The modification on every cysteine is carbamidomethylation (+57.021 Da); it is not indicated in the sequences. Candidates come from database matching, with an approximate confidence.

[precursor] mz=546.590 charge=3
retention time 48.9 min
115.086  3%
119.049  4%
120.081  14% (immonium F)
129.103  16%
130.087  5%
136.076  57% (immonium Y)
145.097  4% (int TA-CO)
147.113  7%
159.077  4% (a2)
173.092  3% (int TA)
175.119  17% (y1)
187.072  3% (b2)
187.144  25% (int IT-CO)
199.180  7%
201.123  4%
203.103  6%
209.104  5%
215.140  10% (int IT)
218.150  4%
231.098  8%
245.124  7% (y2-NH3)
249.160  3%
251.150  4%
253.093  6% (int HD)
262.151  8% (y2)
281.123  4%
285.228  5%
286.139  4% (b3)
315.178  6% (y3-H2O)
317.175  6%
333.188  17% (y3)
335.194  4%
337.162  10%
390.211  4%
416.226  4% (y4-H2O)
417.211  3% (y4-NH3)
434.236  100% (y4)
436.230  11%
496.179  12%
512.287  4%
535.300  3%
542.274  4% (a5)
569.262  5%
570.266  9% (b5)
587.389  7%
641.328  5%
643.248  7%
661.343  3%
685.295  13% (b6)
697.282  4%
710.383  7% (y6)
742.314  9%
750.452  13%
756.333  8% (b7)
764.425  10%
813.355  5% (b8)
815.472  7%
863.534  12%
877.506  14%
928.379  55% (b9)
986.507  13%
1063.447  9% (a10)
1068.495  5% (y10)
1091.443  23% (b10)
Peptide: ADVFHDAGDYITASR (very strong, 99%)
Theoretical neutral mass: 1636.7481 Da | Cleavages seen: 12 of 14 | Protein match: N-terminal acetlytransferase-related (G4VJK0) | Measured neutral mass: 1636.748 Da | Residues the ladder does not order: A1-D2, F4-H5

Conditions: The sample is from Schistosoma mansoni. Recorded for this sample: material: esophageal fragment; time: adult, 45 days after mouse infection. The protein sample was treated with trypsin for digestion.